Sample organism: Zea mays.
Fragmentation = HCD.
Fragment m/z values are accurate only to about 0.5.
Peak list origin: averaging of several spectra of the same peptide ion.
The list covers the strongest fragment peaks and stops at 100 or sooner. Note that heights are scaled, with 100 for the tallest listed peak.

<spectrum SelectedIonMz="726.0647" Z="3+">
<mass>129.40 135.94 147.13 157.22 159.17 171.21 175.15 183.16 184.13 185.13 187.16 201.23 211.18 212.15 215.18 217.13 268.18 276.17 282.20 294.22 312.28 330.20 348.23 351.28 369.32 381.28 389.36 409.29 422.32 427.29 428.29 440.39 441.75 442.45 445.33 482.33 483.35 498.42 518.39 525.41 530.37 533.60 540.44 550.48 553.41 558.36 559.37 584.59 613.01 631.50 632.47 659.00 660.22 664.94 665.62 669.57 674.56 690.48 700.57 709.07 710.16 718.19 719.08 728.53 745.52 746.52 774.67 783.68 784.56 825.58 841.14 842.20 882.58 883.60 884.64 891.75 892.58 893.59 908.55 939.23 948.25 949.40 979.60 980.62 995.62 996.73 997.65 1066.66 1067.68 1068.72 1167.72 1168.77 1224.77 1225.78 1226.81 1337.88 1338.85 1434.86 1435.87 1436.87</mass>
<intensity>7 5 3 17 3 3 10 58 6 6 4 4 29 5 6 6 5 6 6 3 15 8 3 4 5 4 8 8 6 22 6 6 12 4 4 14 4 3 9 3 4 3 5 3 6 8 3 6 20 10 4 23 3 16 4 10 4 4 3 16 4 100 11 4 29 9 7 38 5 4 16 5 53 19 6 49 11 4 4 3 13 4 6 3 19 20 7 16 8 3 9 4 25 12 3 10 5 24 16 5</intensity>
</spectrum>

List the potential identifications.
{"ALPLTDMPLGTAIHNIEITR": 0.99}

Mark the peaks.
m/z 175.15: y1
m/z 276.17: y2
m/z 389.36: y3
m/z 518.39: y4
m/z 631.50: y5
m/z 745.52: y6
m/z 882.58: y7
m/z 441.75: y7^2
m/z 995.62: y8
m/z 498.42: y8^2
m/z 1066.66: y9
m/z 1167.72: y10
m/z 584.59: y10^2
m/z 1224.77: y11
m/z 613.01: y11^2
m/z 409.29: y11^3
m/z 1337.88: y12
m/z 669.57: y12^2
m/z 1434.86: y13
m/z 718.19: y13^2
m/z 783.68: y14^2
m/z 841.14: y15^2
m/z 891.75: y16^2
m/z 948.25: y17^2
m/z 996.73: y18^2
m/z 664.94: y18^3
m/z 185.13: b2
m/z 282.20: b3
m/z 709.07: y13-18^2
m/z 157.22: a2 or y1-18
m/z 632.47: y5 iso1
m/z 746.52: y6 iso1
m/z 883.60: y7 iso1
m/z 1067.68: y9 iso1
m/z 1168.77: y10 iso1
m/z 1225.78: y11 iso1
m/z 1338.85: y12 iso1
m/z 1435.87: y13 iso1

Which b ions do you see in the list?
b2 and b3.

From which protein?
Large ribosomal subunit protein uL2cz/uL2cy (rpl2-A, P17788), residues 127 to 146.